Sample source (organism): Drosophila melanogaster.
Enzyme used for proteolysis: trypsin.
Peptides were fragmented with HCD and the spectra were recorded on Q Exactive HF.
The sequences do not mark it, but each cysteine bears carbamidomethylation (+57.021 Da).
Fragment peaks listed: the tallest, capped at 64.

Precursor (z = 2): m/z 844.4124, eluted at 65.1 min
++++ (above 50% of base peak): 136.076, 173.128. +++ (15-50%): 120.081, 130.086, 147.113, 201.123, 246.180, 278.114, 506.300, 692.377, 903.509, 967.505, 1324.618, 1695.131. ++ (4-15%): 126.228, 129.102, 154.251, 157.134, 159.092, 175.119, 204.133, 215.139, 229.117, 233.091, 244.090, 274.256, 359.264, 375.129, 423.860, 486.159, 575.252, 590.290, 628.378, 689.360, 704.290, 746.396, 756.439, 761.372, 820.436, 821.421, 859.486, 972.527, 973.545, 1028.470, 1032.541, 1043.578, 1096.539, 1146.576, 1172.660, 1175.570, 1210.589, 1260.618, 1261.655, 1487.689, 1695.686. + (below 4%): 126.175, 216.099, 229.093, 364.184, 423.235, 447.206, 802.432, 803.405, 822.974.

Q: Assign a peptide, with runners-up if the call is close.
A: SIYNNEFQWM[Oxidation]LVK
Confidence in the match: high

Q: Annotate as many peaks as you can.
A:
imm. F	120.081
y1-18	129.102
y1-17	130.086
imm. Y	136.076
y1	147.113
imm. W	159.092
a2	173.128
b2	201.123
int(NE-28)	216.099
int(NN)	229.093
int(NE)	244.090
y2	246.180
int(YN)	278.114
y3	359.264
b3	364.184
int(WM[Oxidation]L)	447.206
y4	506.300
y5-64	628.378
y5	692.377
b6-17	704.290
y6-64	756.439
y6-17	803.405
y6	820.436
y7-64	903.509
y7	967.505
y8-64	1032.541
y8	1096.539
y9	1210.589
y11	1487.689

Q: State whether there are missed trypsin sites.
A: Zero.